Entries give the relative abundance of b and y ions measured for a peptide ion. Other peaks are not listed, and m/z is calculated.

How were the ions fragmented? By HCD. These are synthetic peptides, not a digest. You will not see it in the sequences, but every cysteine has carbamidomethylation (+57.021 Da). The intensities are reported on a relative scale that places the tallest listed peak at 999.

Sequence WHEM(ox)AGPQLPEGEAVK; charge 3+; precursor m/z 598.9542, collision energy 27
147.113	19	y1
227.098	18	b3++
246.181	4	y2
317.218	12	y3
324.146	19	b2
336.134	6	b5++
364.645	47	b6++
365.193	538	y7++
413.171	75	b7++
421.735	33	y8++
446.261	3	y4
453.188	11	b3
477.200	245	b8++
503.282	55	y5
533.742	165	b9++
562.801	4	y11++
582.269	3	b10++
600.224	27	b4
632.325	55	y6
671.261	53	b5
728.282	251	b6
729.378	999	y7
739.822	3	b13++
775.341	3	b14++
825.335	7	b7
842.462	112	y8
953.393	279	b8
970.520	15	y9
1066.477	109	b9

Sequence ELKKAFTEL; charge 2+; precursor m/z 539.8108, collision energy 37
132.102	733	y1
243.134	999	b2
261.145	76	y2
362.192	29	y3
409.742	36	b7++
474.263	46	b8++
499.324	37	b4
570.361	92	b5
708.393	210	y6
717.429	95	b6
818.477	111	b7
836.488	221	y7
947.520	49	b8

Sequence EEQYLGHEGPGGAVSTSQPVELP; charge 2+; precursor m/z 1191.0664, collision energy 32
116.071	339	y1
229.155	322	y2
554.318	727	y5
663.291	434	b13++
663.298	434	b5
712.826	303	b14++
720.320	93	b6
756.342	105	b15++
857.379	168	b7
914.411	150	b18++
986.421	704	b8
1012.471	150	b20++
1043.443	476	b9
1133.535	98	b22++
1197.517	296	b11
1325.576	329	b13
1424.644	999	b14
1511.676	129	b15
1827.814	543	b18

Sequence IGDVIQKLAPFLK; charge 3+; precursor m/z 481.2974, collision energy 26
147.113	65	y1
171.113	22	b2
385.208	25	b4
504.318	85	y4
529.342	71	y9++
575.355	51	y5
578.876	98	y10++
636.390	176	y11++
664.900	999	y12++
688.439	72	y6
754.446	22	b7
816.534	62	y7
944.593	21	y8
1182.688	30	b11

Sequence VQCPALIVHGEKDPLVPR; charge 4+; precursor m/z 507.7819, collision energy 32
175.119	66	y1
228.134	403	b2
272.172	202	y2
291.192	208	y5++
348.706	13	y6++
371.240	141	y3
383.212	18	y10+++
388.165	100	b3
412.753	17	y7++
416.235	13	y11+++
484.324	116	y4
491.624	12	y13+++
505.785	82	y9++
515.303	43	y14+++
547.654	486	y15+++
556.255	12	b5
574.315	320	y10++
581.377	999	y5
600.998	233	y16+++
602.811	48	b11++
623.849	228	y11++
669.339	15	b6
680.391	257	y12++
696.404	118	y6
736.933	279	y13++
772.451	287	y14++
820.978	254	y15++
824.499	35	y7
953.541	36	y8
1010.563	167	y9
1147.622	67	y10
1246.690	18	y11

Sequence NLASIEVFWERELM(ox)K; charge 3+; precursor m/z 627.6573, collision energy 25
147.113	4	y1
228.134	72	b2
294.148	2	y2
299.171	22	b3
386.203	5	b4
504.253	2	y7++
577.787	4	y8++
627.321	999	y9++
691.842	31	y10++
748.384	25	y11++
791.900	99	y12++
827.419	270	y13++
867.930	2	b14++
883.961	8	y14++
1007.498	3	y7
1154.566	3	y8

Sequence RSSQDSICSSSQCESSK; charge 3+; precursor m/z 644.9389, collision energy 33
147.113	190	y1
321.177	81	y3
450.219	80	y4
574.258	412	b5
580.221	66	y10++
610.250	272	y5
661.290	999	b6
662.283	256	b12++
738.309	104	y6
774.374	746	b7
825.341	220	y7
912.373	389	y8
934.405	69	b8
999.405	597	y9
1021.437	71	b9
1159.435	355	y10

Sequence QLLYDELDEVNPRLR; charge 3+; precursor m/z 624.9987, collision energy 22
175.119	6	y1
242.150	183	b2
271.182	9	y4++
328.204	21	y5++
355.234	100	b3
377.738	31	y6++
442.259	88	y7++
499.773	91	y8++
518.297	12	b4
541.357	6	y4
556.315	194	y9++
620.836	337	y10++
678.349	999	y11++
759.881	947	y12++
816.423	702	y13++
872.965	56	y14++

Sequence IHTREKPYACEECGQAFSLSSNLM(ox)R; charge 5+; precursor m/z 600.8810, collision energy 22
175.119	72	y1
218.123	22	y3++
251.150	41	b2
275.144	39	y4++
318.660	91	y5++
322.154	171	y2
362.176	168	y6++
418.718	90	y7++
419.545	33	b10+++
435.238	204	y3
462.234	82	y8++
462.559	182	b11+++
505.573	390	b12+++
535.769	107	y9++
549.281	330	y4
558.917	201	b13+++
571.287	79	y10++
577.924	133	b14+++
620.610	590	b15+++
628.814	41	b10++
636.313	506	y5
644.289	593	b16+++
663.827	62	y12++
693.335	236	b11++
722.323	292	b18+++
723.345	999	y6
743.842	72	y13++
757.856	399	b12++
836.429	140	y7
837.872	163	b13++
866.383	153	b14++
923.461	256	y8
930.412	341	b15++
965.930	324	b16++
1039.465	51	b17++
1070.530	38	y9
1082.981	52	b18++

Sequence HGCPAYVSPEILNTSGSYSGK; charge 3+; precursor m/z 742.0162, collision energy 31
147.113	102	y1
204.134	96	y2
226.589	75	b4++
291.166	349	y3
343.639	129	b6++
355.118	348	b3
393.174	88	b7++
436.690	77	b8++
454.230	236	y4
523.208	493	b5
541.262	71	y5
549.737	64	b10++
598.283	302	y6
676.838	214	y13++
685.315	658	y7
686.271	905	b6
785.340	873	b7
786.363	721	y8
872.372	986	b8
900.406	883	y9
1013.490	645	y10
1098.467	999	b10
1126.574	234	y11
1211.551	366	b11
1352.669	280	y13

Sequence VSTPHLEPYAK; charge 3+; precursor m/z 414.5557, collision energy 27
147.113	244	y1
187.108	59	b2
218.150	60	y2
239.637	7	y4++
381.213	18	y3
429.229	410	y7++
477.756	999	y8++
478.266	660	y4
528.280	88	y9++
548.277	17	b10++
571.796	341	y10++
607.309	66	y5
720.393	181	y6
857.452	91	y7
954.504	102	y8

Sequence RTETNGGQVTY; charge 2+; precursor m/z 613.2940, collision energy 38
182.081	702	y1
283.129	392	y2
330.159	129	b6++
358.670	77	b7++
387.199	101	b3
602.289	130	b5
659.311	80	b6
716.332	376	b7
844.391	999	b8
943.459	180	b9
1044.507	60	b10

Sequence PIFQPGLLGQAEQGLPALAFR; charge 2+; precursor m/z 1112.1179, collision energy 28
175.119	352	y1
211.144	259	b2
358.213	193	b3
486.271	576	b4
583.324	243	b5
674.398	501	y6
866.513	156	b8
869.486	999	y17++
933.515	160	y18++
972.562	113	y9
1101.605	146	y10
1172.642	119	y11
1357.722	546	y13
1470.806	258	y14
1549.837	92	b15
1737.965	461	y17